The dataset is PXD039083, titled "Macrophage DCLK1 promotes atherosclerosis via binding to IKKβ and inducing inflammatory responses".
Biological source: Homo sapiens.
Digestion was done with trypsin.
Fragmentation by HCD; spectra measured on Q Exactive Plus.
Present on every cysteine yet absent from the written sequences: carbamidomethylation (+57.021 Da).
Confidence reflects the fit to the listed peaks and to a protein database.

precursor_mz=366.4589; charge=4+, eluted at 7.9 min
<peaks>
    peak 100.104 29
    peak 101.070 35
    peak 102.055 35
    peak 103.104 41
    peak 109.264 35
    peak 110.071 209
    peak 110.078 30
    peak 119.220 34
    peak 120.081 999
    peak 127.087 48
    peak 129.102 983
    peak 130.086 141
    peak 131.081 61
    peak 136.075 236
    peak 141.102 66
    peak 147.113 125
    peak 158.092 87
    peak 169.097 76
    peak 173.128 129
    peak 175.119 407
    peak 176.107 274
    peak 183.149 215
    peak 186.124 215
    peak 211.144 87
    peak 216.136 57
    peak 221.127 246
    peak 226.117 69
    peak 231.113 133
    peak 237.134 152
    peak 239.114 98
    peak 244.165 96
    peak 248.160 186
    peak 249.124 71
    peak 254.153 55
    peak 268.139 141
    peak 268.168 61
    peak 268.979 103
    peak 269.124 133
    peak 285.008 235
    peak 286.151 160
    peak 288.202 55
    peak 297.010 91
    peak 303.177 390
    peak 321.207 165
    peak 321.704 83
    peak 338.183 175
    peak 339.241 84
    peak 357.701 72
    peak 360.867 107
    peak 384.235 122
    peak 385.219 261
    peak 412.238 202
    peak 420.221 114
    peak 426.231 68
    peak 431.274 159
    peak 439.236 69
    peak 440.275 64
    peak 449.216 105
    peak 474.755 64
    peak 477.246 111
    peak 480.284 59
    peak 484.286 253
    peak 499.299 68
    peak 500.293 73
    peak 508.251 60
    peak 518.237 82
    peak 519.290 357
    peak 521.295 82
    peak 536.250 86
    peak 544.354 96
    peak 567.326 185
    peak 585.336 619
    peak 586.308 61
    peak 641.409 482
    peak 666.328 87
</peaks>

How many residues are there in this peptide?
Number of residues: 13.

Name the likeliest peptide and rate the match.
1. ERYSASKPLKGAR | 0.99

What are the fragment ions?
102.06: a(1)
136.08: immonium Y
158.09: y(1)-17
175.12: y(1)
216.14: y(4)^2
268.14: b(2)-18
269.12: b(2)-17
286.15: b(2)
303.18: y(3)
321.21: y(6)^2
339.24: internal KPL
431.27: y(4)
449.22: b(3)
499.30: y(10)-17^2
508.25: a(4)
518.24: b(4)-18
536.25: b(4)
544.35: y(5)
641.41: y(6)

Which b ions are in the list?
b2, b3 and b4.